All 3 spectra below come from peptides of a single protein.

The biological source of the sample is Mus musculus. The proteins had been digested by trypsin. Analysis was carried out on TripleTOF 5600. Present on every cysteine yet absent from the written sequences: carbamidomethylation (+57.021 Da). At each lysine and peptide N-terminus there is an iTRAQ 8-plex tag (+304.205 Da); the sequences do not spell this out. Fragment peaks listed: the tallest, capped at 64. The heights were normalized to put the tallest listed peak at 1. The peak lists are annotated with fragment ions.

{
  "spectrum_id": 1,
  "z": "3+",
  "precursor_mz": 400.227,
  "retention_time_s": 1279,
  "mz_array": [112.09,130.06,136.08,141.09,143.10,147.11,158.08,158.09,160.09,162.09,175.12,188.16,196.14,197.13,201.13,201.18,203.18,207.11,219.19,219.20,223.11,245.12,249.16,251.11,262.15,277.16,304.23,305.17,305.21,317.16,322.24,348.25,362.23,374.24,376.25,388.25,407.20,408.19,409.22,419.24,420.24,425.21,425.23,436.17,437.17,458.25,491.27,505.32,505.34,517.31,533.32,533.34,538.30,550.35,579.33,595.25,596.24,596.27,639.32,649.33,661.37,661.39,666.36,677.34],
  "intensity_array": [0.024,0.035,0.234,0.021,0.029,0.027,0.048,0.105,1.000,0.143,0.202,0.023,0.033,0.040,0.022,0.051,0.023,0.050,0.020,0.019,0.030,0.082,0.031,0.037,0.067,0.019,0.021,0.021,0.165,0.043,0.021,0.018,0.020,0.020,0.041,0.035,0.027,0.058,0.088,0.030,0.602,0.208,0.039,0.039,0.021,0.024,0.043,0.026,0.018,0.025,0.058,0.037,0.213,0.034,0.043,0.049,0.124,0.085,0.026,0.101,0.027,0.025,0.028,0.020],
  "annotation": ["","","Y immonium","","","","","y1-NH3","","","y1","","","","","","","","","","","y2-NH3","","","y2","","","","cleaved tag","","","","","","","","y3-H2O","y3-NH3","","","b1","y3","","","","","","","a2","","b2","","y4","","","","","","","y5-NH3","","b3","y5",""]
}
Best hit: DLQIYSR, 99%

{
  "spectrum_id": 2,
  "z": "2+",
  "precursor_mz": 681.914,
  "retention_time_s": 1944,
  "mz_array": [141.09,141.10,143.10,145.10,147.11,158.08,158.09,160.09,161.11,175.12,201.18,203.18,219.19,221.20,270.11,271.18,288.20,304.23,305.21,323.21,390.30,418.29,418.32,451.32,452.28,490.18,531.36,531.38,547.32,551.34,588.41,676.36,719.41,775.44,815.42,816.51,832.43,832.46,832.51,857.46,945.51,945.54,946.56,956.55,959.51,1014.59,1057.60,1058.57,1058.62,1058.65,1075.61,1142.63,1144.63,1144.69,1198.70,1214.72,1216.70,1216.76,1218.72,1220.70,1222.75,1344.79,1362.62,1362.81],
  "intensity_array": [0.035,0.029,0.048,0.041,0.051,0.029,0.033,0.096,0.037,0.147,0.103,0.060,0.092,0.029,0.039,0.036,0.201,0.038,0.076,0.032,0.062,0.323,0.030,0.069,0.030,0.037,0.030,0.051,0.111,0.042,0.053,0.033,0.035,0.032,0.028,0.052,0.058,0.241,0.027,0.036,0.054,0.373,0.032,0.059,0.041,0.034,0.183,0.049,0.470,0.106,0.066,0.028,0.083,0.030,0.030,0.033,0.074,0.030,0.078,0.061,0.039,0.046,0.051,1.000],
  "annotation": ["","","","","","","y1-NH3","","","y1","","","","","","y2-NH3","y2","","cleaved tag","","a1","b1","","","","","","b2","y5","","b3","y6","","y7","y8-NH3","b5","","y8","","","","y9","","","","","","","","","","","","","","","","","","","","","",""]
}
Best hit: LLGVEGTTLR, 99%

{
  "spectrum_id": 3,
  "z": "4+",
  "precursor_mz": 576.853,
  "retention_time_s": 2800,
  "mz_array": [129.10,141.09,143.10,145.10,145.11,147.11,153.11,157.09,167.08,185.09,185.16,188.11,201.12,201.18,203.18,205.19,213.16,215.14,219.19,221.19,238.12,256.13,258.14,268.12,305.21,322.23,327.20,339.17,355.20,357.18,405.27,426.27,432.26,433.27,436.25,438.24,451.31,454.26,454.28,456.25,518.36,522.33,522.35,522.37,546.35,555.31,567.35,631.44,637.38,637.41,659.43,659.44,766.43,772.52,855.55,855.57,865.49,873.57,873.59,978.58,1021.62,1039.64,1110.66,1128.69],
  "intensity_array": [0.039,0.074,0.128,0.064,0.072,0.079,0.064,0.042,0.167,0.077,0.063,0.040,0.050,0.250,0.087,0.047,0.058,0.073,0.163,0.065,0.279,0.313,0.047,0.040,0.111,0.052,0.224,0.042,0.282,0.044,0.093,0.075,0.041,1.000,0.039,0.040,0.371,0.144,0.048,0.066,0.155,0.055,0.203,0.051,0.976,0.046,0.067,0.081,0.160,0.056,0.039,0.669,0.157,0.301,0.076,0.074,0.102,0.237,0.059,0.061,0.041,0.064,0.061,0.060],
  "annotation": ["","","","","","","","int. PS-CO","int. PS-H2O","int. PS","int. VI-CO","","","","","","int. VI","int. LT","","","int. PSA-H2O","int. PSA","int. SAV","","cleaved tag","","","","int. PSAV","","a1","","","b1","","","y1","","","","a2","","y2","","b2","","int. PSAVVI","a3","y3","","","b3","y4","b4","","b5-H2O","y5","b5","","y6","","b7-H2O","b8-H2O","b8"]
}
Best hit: QLLLTPSAVVIVEDAK, 99%

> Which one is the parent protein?
Unconventional myosin-Ic (Myo1c, Q9WTI7).

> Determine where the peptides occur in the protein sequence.
DLQIYSR (92-98), LLGVEGTTLR (341-350), QLLLTPSAVVIVEDAK (939-954).

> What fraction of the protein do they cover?
3% of the protein: 33 of 1063 residues.